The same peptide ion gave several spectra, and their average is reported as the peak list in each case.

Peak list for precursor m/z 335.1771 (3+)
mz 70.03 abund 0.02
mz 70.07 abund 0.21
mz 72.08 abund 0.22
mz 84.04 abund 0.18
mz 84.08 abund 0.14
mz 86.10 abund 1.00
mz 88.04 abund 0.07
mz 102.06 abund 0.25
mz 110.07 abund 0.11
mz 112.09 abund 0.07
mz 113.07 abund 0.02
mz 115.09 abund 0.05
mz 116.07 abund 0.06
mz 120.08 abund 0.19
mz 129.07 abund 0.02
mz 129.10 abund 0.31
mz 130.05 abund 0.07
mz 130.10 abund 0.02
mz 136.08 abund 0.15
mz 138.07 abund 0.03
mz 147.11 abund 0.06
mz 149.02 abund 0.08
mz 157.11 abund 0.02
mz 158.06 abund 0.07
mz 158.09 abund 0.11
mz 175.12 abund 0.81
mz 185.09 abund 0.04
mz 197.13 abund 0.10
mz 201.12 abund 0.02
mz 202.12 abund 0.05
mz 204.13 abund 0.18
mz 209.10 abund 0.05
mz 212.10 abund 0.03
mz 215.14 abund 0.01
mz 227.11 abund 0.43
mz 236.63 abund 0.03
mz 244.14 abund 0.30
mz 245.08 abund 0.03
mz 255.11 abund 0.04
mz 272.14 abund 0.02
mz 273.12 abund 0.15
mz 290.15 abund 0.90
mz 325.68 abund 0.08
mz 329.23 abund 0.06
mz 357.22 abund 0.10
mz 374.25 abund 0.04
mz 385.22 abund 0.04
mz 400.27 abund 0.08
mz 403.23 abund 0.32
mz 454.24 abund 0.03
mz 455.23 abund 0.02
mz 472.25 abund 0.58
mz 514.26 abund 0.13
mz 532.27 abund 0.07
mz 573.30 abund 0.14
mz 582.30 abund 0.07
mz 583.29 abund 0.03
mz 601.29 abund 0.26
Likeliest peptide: SRLDEIDR (0.99)
Backbone bonds with an ion: 6 of 7; Taxon: Escherichia coli
Peak annotations:
E-H2O immonium: 84.04
L/I immonium: 86.10
D immonium: 88.04
E immonium: 102.06
R-NH3 immonium: 112.09
y(1)-H2O+: 157.11
y(1)-NH3+: 158.09
y(1)+: 175.12
y(3)++: 202.12
b(2)-NH3+: 227.11
b(4)++: 236.63
b(2)+: 244.14
int DE: 245.08
y(2)-H2O+: 272.14
y(2)-NH3+: 273.12
y(2)+: 290.15
a(3)+: 329.23
b(3)+: 357.22
y(3)-H2O+: 385.22
y(3)+: 403.23
b(4)-H2O+: 454.24
b(4)-NH3+: 455.23
b(4)+: 472.25
y(4)-H2O+: 514.26
y(4)+: 532.27
a(5)+: 573.30
b(5)+: 601.29

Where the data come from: The sample derives from Escherichia coli. The technique used to fragment the peptides was HCD.